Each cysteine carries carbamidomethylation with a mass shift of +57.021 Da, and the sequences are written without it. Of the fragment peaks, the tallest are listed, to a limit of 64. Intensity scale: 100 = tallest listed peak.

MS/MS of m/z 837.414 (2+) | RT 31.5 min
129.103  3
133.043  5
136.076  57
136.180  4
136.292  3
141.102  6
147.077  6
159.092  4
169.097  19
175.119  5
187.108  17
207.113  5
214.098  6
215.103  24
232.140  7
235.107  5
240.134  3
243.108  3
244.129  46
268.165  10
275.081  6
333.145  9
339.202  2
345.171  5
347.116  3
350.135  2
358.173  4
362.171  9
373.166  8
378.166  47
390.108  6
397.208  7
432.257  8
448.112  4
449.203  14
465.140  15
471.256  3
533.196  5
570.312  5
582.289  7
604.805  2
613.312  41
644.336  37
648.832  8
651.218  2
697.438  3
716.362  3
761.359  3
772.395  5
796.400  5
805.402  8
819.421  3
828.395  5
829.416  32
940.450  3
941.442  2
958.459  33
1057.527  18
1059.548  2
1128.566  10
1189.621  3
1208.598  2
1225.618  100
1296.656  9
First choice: DVYAPAVEGQPDTVGR (firm, 99%)
Modifications: none; Chemical formula: C72H112N20O26; Theoretical neutral mass: 1672.8057 Da; Share of listed intensity explained: 73%; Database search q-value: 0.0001
Annotation:
129.103  3 = ?
133.043  5 = ?
136.076  57 = Imm-Y
136.180  4 = ?
136.292  3 = ?
141.102  6 = internal AP-28
147.077  6 = ?
159.092  4 = ?
169.097  19 = internal AP
175.119  5 = y1
187.108  17 = a2
207.113  5 = internal YA-28
214.098  6 = ?
215.103  24 = b2
232.140  7 = y2
235.107  5 = internal YA
240.134  3 = internal APA
243.108  3 = ?
244.129  46 = ?
268.165  10 = internal PAV
275.081  6 = ?
333.145  9 = ?
339.202  2 = internal APAV
345.171  5 = ?
347.116  3 = ?
350.135  2 = ?
358.173  4 = ?
362.171  9 = ?
373.166  8 = ?
378.166  47 = b3
390.108  6 = ?
397.208  7 = internal PAVE
432.257  8 = y4
448.112  4 = ?
449.203  14 = b4
465.140  15 = ?
471.256  3 = ?
533.196  5 = ?
570.312  5 = ?
582.289  7 = internal PAVEGQ
604.805  2 = y12-17^2+
613.312  41 = y12^2+
644.336  37 = y6
648.832  8 = y13^2+
651.218  2 = ?
697.438  3 = ?
716.362  3 = b7
761.359  3 = ?
772.395  5 = y7
796.400  5 = ?
805.402  8 = ?
819.421  3 = ?
828.395  5 = ?
829.416  32 = y8
940.450  3 = y9-18
941.442  2 = ?
958.459  33 = y9
1057.527  18 = y10
1059.548  2 = ?
1128.566  10 = y11
1189.621  3 = ?
1208.598  2 = y12-17
1225.618  100 = y12
1296.656  9 = y13

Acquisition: The proteins had been digested by trypsin. MS instrument: Orbitrap Exploris 480 | fragmentation: HCD.